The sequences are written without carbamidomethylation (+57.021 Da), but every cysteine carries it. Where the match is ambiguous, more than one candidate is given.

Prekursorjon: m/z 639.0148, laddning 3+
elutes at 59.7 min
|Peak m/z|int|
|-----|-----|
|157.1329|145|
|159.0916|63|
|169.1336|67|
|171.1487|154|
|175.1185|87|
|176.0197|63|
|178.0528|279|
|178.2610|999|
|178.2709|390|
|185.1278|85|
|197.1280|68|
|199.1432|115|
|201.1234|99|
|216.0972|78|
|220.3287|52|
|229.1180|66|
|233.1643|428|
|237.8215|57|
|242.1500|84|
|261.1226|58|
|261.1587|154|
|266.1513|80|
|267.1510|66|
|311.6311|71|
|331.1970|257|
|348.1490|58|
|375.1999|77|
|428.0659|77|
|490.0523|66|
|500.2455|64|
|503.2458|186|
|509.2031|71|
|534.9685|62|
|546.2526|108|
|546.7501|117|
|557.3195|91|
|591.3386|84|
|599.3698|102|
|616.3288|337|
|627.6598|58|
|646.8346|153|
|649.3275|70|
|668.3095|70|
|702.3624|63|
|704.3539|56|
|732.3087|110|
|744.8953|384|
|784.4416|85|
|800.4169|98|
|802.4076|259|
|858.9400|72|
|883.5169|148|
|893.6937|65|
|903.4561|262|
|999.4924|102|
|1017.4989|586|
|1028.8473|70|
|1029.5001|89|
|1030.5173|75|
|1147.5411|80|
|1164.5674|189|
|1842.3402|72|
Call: VVVEPVGPVDFKPETFR
Conf.: 0.90
Modified residues: none | Formula: C90H139N21O25 | Calculated mass: 1914.0251 Da | Precursor error: -1.3 ppm | Explained intensity: 13% | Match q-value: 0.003
Ion assignments:
ion	m/z
a2	171.1487
y1	175.1185
b2	199.1432
y11++	646.8346
y5	649.3275
y13++	744.8953
y14-H2O++	800.4169
y15++	858.9400
Probably co-isolated: IFNTWLGDPSK (2+), giving b2 261.1587, y3 331.1970, b3 375.1999, y5 503.2458, y6 616.3288, y7 802.4076, y8 903.4561, y9 1017.4989, y10 1164.5674

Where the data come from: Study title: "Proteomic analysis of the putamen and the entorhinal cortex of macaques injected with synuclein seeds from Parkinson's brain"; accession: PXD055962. Sample conditions: organism: Papio (baboon). The digest was prepared with trypsin. How were the spectra acquired? On Orbitrap Fusion Lumos, using HCD.